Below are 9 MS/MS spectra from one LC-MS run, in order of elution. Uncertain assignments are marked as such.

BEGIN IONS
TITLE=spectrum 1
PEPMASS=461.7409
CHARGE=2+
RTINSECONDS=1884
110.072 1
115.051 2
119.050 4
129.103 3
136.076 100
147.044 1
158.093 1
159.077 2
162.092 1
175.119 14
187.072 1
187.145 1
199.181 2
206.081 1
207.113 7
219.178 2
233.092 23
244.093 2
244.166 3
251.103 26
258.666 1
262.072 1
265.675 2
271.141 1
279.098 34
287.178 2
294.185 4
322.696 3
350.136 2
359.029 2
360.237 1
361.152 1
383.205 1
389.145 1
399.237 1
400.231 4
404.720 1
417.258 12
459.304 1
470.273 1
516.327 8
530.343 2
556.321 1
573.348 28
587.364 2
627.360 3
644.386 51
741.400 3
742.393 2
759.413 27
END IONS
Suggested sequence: YDAGVK[+114.0429]R
Confidence: near certain
Competing matches: -
Peak labels:
m/z 136.076: immonium Y
m/z 158.093: y1-NH3
m/z 159.077: int(DA-CO)
m/z 175.119: y1
m/z 187.072: int(DA)
m/z 244.093: int(DAG)
m/z 251.103: a2
m/z 279.098: b2
m/z 287.178: y4^2+
m/z 322.696: y5^2+
m/z 350.136: b3
m/z 389.145: b4-H2O
m/z 399.237: int(GVK[+114.0429])
m/z 400.231: y2-NH3
m/z 417.258: y2
m/z 470.273: int(AGVK[+114.0429])
m/z 516.327: y3
m/z 556.321: y4-NH3
m/z 573.348: y4
m/z 627.360: y5-NH3
m/z 644.386: y5
m/z 741.400: y6-H2O
m/z 742.393: y6-NH3
m/z 759.413: y6

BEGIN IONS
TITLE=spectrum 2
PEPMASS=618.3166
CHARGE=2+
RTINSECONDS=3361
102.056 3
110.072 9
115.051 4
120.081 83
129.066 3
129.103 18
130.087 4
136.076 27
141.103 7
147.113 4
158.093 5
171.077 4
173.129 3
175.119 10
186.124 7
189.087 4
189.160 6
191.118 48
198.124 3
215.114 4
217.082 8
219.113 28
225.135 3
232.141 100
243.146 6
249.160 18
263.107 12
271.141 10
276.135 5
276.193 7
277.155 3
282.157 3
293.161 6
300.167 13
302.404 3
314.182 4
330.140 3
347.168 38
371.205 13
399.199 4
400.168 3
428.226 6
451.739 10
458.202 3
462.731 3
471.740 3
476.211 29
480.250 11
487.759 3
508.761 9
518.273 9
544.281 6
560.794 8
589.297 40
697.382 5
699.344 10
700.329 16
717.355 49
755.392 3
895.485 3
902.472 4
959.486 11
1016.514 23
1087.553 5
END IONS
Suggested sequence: LYGFK[+114.0429]IHPM[+15.9949]
Confidence: long shot
Competing matches: -
Peak labels:
m/z 102.056: y1-CH4SO
m/z 110.072: immonium H
m/z 120.081: immonium F
m/z 136.076: immonium Y
m/z 249.160: a2
m/z 263.107: y2
m/z 277.155: b2
m/z 400.168: y3
m/z 451.739: y6^2+
m/z 471.740: y7-NH3^2+
m/z 480.250: y7^2+
m/z 755.392: y5
m/z 895.485: y7-CH4SO
m/z 902.472: y6
m/z 959.486: y7

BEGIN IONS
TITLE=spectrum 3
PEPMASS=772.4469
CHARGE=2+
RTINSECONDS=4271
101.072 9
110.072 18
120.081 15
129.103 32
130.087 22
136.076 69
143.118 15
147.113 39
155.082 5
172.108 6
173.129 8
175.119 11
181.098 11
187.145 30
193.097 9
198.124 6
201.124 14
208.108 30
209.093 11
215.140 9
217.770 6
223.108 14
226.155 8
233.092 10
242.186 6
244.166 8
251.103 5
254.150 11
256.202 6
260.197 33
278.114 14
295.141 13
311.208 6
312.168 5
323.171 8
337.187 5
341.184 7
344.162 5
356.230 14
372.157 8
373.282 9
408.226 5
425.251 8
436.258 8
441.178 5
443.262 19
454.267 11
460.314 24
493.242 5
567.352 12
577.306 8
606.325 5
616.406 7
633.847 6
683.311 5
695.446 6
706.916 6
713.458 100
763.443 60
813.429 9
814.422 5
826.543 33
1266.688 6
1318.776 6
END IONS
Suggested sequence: QPYSK[+114.0429]LPGVSLLK
Confidence: near certain
Competing matches: -
Peak labels:
m/z 101.072: a1
m/z 129.103: y1-H2O
m/z 130.087: y1-NH3
m/z 136.076: immonium Y
m/z 147.113: y1
m/z 155.082: int(PG)
m/z 173.129: int(SL-CO)
m/z 198.124: a2
m/z 201.124: int(SL)
m/z 208.108: b2-H2O
m/z 209.093: b2-NH3
m/z 223.108: int(YS-CO)
m/z 233.092: int(YS-H2O)
m/z 242.186: y2-H2O
m/z 251.103: int(YS)
m/z 254.150: int(PGV)
m/z 260.197: y2
m/z 341.184: int(PGVS)
m/z 356.230: int(K[+114.0429]L)
m/z 372.157: b3-NH3
m/z 373.282: y3
m/z 425.251: int(SK[+114.0429]L-H2O)
m/z 443.262: int(SK[+114.0429]L)
m/z 454.267: int(PGVSL)
m/z 460.314: y4
m/z 493.242: int(YSK[+114.0429])
m/z 567.352: int(PGVSLL)
m/z 577.306: b10-H2O^2+
m/z 606.325: int(YSK[+114.0429]L)
m/z 616.406: y6
m/z 633.847: b11-H2O^2+
m/z 695.446: y7-H2O
m/z 713.458: y7
m/z 763.443: parent-H2O^2+
m/z 813.429: b6-H2O
m/z 826.543: y8
m/z 1266.688: b11-H2O
m/z 1318.776: y11

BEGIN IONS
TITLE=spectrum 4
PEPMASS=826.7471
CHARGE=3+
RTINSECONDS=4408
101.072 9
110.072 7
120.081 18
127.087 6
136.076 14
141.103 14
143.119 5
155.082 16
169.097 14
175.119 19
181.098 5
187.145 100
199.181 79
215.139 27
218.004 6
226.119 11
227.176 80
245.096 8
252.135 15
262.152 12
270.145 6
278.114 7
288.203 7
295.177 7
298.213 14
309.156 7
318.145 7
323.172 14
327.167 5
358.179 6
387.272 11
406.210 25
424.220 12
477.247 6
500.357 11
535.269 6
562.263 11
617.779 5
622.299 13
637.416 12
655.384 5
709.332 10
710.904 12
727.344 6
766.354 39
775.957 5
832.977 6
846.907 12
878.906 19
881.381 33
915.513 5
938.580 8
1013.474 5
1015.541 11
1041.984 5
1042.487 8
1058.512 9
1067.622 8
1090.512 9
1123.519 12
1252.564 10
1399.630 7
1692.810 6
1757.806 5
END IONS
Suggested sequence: LIAPGPATPM[+15.9949]LFEK[+114.0429]DGSSC[+57.0215]ISR with an M+1 precursor
Confidence: near certain
Competing matches: -
Peak labels:
m/z 120.081: immonium F
m/z 127.087: int(PG-CO)
m/z 141.103: int(AP-CO)
m/z 155.082: int(PG)
m/z 169.097: int(AP)
m/z 175.119: y1
m/z 199.181: a2
m/z 226.119: int(APG)
m/z 227.176: b2
m/z 245.096: int(PM[+15.9949])
m/z 252.135: int(PGP)
m/z 262.152: y2
m/z 270.145: int(PAT)
m/z 298.213: b3
m/z 323.172: int(APGP)
m/z 327.167: int(GPAT)
m/z 358.179: int(PM[+15.9949]L)
m/z 424.220: int(PGPAT)
m/z 535.269: y4
m/z 562.263: y9^2+
m/z 617.779: y10-H2O^2+
m/z 622.299: y5
m/z 709.332: y6
m/z 727.344: y19^3+
m/z 766.354: y7
m/z 846.907: y14-CH4SO^2+
m/z 878.906: y14^2+
m/z 881.381: y8
m/z 1013.474: y17^2+
m/z 1041.984: y18^2+
m/z 1042.487: y18^2+ iso1
m/z 1058.512: y19-CH4SO^2+
m/z 1090.512: y19^2+
m/z 1123.519: y9
m/z 1252.564: y10
m/z 1399.630: y11
m/z 1692.810: y14-CH4SO

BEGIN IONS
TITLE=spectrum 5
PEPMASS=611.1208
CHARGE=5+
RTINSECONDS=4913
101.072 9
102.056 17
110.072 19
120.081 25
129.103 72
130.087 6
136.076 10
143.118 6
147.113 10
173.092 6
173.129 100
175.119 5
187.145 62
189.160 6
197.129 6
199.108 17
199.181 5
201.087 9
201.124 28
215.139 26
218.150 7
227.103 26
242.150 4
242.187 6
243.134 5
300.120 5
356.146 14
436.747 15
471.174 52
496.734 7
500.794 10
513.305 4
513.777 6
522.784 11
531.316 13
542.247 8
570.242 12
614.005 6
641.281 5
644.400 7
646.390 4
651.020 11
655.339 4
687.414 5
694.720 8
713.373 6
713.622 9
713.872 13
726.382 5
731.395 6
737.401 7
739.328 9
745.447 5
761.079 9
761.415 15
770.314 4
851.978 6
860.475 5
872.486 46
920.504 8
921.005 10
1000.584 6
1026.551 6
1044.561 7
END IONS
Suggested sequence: SLPEEDVAEIQHAEEFLIKPESK[+114.0429]VAK with an M+1 precursor
Confidence: very likely
Competing matches: -
Peak labels:
m/z 101.072: immonium Q
m/z 102.056: immonium E
m/z 110.072: immonium H
m/z 120.081: immonium F
m/z 129.103: y1-H2O
m/z 130.087: y1-NH3
m/z 147.113: y1
m/z 173.129: a2
m/z 201.124: b2
m/z 218.150: y2
m/z 356.146: int(PEE)
m/z 436.747: y7^2+
m/z 471.174: int(PEED)
m/z 500.794: y8^2+
m/z 570.242: int(PEEDV)
m/z 614.005: y15^3+
m/z 641.281: int(PEEDVA)
m/z 646.390: y5
m/z 655.339: int(PESK[+114.0429]V)
m/z 687.414: y11^2+
m/z 726.382: int(PESK[+114.0429]VA)
m/z 737.401: y18^3+
m/z 761.079: y19^3+
m/z 761.415: y19^3+ iso1
m/z 851.978: y14^2+
m/z 872.486: y7
m/z 920.504: y15^2+
m/z 921.005: y15^2+ iso1
m/z 1000.584: y8

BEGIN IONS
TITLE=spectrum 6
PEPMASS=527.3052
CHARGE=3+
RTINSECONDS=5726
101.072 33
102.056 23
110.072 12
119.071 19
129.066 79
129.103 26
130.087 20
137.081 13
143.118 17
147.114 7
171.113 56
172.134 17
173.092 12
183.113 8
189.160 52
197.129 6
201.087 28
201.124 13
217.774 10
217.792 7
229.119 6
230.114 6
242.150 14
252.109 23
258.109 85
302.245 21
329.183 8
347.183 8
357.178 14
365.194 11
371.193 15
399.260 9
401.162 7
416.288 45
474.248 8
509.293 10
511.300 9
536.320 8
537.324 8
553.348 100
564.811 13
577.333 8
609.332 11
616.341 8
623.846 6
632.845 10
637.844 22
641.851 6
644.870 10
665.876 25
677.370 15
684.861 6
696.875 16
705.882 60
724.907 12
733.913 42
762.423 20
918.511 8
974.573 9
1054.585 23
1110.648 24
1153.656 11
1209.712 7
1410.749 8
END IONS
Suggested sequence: IGAEVYH[+15.9949]HLKGVIK
Confidence: long shot
Competing matches: IGAEVYHH[+15.9949]LKGVIK (long shot)
Peak labels, taking the likeliest candidate:
m/z 102.056: immonium E
m/z 110.072: immonium H
m/z 129.103: y1-H2O
m/z 130.087: y1-NH3
m/z 143.118: a2
m/z 147.114: y1
m/z 171.113: b2
m/z 242.150: b3
m/z 258.109: int(GAE)
m/z 357.178: int(GAEV)
m/z 371.193: b4
m/z 399.260: y4-NH3
m/z 416.288: y4
m/z 724.907: y13-H2O^2+
m/z 733.913: y13^2+
m/z 1110.648: y9
m/z 1209.712: y10

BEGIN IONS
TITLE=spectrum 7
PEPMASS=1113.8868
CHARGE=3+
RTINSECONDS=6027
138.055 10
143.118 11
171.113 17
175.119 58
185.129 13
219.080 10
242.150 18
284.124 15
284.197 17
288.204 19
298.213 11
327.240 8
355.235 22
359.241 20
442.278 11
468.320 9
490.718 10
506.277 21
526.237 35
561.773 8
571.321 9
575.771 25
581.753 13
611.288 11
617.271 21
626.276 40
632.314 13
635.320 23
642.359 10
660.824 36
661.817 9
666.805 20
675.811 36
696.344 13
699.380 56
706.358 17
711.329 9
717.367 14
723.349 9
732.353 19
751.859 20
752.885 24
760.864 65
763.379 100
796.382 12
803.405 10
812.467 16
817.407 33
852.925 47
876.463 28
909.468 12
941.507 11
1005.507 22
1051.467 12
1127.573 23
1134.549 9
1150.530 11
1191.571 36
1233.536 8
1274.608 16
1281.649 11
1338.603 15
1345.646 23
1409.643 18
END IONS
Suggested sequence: EAPADM[+15.9949]GAHQGVAVLGIALIAMGEEIGAEM[+31.9898]ALR
Confidence: long shot
Competing matches: EAPADM[+15.9949]GAHQGVAVLGIALIAM[+31.9898]GEEIGAEMALR (long shot)
Peak labels, taking the likeliest candidate:
m/z 175.119: y1
m/z 242.150: int(GIA)
m/z 284.124: int(PAD)
m/z 284.197: int(AVL)
m/z 288.204: y2
m/z 298.213: int(IAL)
m/z 355.235: int(LGIA)
m/z 359.241: y3
m/z 575.771: y10^2+
m/z 581.753: b12-H2O^2+
m/z 617.271: b13-H2O^2+
m/z 626.276: b13^2+
m/z 666.805: b14-H2O^2+
m/z 675.811: b14^2+
m/z 723.349: b15-H2O^2+
m/z 732.353: b15^2+
m/z 751.859: b16-H2O^2+
m/z 760.864: b16^2+
m/z 817.407: b17^2+
m/z 852.925: b18^2+
m/z 909.468: b19^2+
m/z 1233.536: b13-H2O
m/z 1338.603: y12
m/z 1409.643: y13

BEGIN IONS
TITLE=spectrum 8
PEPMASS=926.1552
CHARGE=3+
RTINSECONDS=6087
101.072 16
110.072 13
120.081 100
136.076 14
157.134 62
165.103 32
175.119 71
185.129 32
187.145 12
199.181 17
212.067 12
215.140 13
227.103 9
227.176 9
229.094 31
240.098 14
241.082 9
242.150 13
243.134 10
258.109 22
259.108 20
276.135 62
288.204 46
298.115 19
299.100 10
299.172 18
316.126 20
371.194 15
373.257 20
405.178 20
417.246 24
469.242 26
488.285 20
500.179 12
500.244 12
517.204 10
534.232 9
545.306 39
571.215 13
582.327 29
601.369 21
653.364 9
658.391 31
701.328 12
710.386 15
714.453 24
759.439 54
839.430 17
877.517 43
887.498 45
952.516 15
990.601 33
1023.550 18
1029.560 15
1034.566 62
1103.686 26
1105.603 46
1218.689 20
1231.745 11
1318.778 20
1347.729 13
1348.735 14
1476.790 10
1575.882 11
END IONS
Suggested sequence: AINNSFAPEK[+114.0429]LQELAFQTIQEIR with an M+2 precursor
Confidence: toss-up
Competing matches: AINNSFAPEK[+114.0429]LQ[+0.9840]ELAFQTIQEIR with an M+1 precursor (toss-up)
Peak labels, taking the likeliest candidate:
m/z 101.072: immonium Q
m/z 120.081: immonium F
m/z 157.134: a2
m/z 175.119: y1
m/z 185.129: b2
m/z 187.145: int(TI-CO)
m/z 215.140: int(TI)
m/z 227.103: int(PE)
m/z 229.094: int(NN)
m/z 240.098: int(QE-H2O)
m/z 242.150: int(LQ)
m/z 243.134: int(EL)
m/z 258.109: int(QE)
m/z 276.135: int(FQ)
m/z 288.204: y2
m/z 298.115: int(NNS-H2O)
m/z 299.172: b3
m/z 316.126: int(NNS)
m/z 371.194: int(LQE)
m/z 417.246: y3
m/z 469.242: int(PEK[+114.0429])
m/z 500.244: b5
m/z 545.306: y4
m/z 582.327: int(PEK[+114.0429]L)
m/z 658.391: y5
m/z 701.328: b7-NH3
m/z 710.386: int(PEK[+114.0429]LQ)
m/z 759.439: y6
m/z 839.430: int(PEK[+114.0429]LQE)
m/z 887.498: y7
m/z 1034.566: y8
m/z 1105.603: y9
m/z 1218.689: y10
m/z 1347.729: y11
m/z 1348.735: y11 iso1

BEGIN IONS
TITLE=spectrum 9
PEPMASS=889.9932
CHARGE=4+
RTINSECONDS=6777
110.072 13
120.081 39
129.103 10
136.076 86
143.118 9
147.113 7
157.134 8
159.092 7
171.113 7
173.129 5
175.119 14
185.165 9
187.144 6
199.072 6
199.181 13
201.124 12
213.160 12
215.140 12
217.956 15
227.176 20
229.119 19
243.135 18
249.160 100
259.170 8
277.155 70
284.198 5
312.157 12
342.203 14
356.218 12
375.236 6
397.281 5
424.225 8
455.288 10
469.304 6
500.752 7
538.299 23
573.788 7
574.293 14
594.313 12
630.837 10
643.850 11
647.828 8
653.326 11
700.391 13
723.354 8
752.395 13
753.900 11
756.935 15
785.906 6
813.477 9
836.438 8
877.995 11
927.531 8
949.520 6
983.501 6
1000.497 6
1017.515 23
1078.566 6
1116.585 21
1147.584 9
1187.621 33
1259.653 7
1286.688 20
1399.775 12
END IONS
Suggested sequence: LYFPELHM[+15.9949]VLLESLVEIILVAVQHVDYSLR with an M+2 precursor
Confidence: very likely
Competing matches: -
Peak labels:
m/z 110.072: immonium H
m/z 120.081: immonium F
m/z 136.076: immonium Y
m/z 143.118: int(VA-CO)
m/z 171.113: int(VA)
m/z 173.129: int(SL-CO)
m/z 175.119: y1
m/z 185.165: int(VL-CO)
m/z 199.181: int(LL-CO)
m/z 201.124: int(SL)
m/z 213.160: int(VL)
m/z 215.140: int(EL-CO)
m/z 227.176: int(LL)
m/z 229.119: int(VE)
m/z 243.135: int(EL)
m/z 249.160: a2
m/z 277.155: b2
m/z 284.198: int(LVA)
m/z 342.203: int(LVE)
m/z 356.218: int(LLE)
m/z 375.236: y3
m/z 397.281: int(ILVA)
m/z 424.225: b3
m/z 455.288: int(VLLE)
m/z 469.304: int(EIIL)
m/z 500.752: y8-NH3^2+
m/z 538.299: y4
m/z 573.788: b9^2+
m/z 574.293: b9^2+ iso1
m/z 594.313: y10^2+
m/z 643.850: y11^2+
m/z 653.326: y5
m/z 700.391: y12^2+
m/z 723.354: int(PELHM[+15.9949]V)
m/z 752.395: y6
m/z 756.935: y13^2+
m/z 785.906: b13-H2O^2+
m/z 813.477: y14^2+
m/z 877.995: y15^2+
m/z 927.531: y16^2+
m/z 983.501: b8-CH4SO
m/z 1000.497: y8-NH3
m/z 1017.515: y8
m/z 1116.585: y9
m/z 1187.621: y10
m/z 1259.653: b10
m/z 1286.688: y11
m/z 1399.775: y12

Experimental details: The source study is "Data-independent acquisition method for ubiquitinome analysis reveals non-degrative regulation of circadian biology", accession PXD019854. The analysed material came from Homo sapiens. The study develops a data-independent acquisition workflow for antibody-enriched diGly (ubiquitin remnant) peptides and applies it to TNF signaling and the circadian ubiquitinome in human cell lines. Experimental condition: strain: U2OS; material: cells; treatment: MG132 (proteasome inhibitor); dose: 10 µM; time: 4 h; medium: DMEM with 10% fetal bovine serum; extract: diGly (K-ε-GG) antibody enrichment; fraction: pool P2. Proteolytic enzyme: trypsin. Instrument: Q Exactive; fragmentation: HCD.